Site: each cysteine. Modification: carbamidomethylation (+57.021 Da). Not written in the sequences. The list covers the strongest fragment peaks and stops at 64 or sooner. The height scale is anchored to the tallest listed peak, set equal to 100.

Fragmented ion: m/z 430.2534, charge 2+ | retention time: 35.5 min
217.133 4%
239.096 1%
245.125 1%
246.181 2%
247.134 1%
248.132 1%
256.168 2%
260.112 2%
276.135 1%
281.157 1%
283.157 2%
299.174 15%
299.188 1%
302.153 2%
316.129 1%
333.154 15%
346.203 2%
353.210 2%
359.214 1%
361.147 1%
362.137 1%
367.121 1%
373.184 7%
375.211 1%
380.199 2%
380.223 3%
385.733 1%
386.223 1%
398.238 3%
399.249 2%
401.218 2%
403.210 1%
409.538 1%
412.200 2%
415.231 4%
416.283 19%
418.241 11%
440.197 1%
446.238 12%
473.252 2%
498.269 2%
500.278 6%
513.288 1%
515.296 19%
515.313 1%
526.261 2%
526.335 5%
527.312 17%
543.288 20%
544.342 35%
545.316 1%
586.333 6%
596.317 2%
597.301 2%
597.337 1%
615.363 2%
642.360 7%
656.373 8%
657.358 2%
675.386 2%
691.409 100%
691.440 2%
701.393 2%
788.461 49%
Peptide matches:
#1 APFQGLVK, probability 0.99
Modified residues: none
Chemical formula: C41H66N10O10
Calculated mass: 858.4963 Da
Precursor mass error: -4.8 ppm
Intensity explained: 69%
Bond coverage: 5 of 7
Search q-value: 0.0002
Organism: Bos taurus
Order not shown by the fragments: G5-L6, V7-K8
Ion assignments:
217.133 4% (internal PF-CO)
239.096 1% (none)
245.125 1% (internal PF)
246.181 2% (y2)
247.134 1% (none)
248.132 1% (none)
256.168 2% (none)
260.112 2% (none)
276.135 1% (none)
281.157 1% (none)
283.157 2% (none)
299.174 15% (none)
299.188 1% (none)
302.153 2% (none)
316.129 1% (none)
333.154 15% (internal FQG)
346.203 2% (none)
353.210 2% (none)
359.214 1% (none)
361.147 1% (none)
362.137 1% (none)
367.121 1% (none)
373.184 7% (internal PFQ)
375.211 1% (none)
380.199 2% (none)
380.223 3% (none)
385.733 1% (none)
386.223 1% (y7-NH3++)
398.238 3% (internal QGLV)
399.249 2% (none)
401.218 2% (none)
403.210 1% (none)
409.538 1% (none)
412.200 2% (none)
415.231 4% (none)
416.283 19% (y4)
418.241 11% (none)
440.197 1% (none)
446.238 12% (internal FQGL)
473.252 2% (none)
498.269 2% (none)
500.278 6% (none)
513.288 1% (none)
515.296 19% (none)
515.313 1% (none)
526.261 2% (none)
526.335 5% (none)
527.312 17% (y5-NH3)
543.288 20% (internal PFQGL)
544.342 35% (y5)
545.316 1% (none)
586.333 6% (none)
596.317 2% (b6-H2O)
597.301 2% (b6-NH3)
597.337 1% (none)
615.363 2% (none)
642.360 7% (internal PFQGLV)
656.373 8% (none)
657.358 2% (none)
675.386 2% (none)
691.409 100% (y6)
691.440 2% (none)
701.393 2% (none)
788.461 49% (y7)

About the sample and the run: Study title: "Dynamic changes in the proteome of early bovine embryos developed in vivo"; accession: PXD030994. The sample was taken from Bos taurus. The digesting enzyme was trypsin. Measurements were performed with timsTOF Pro as the instrument.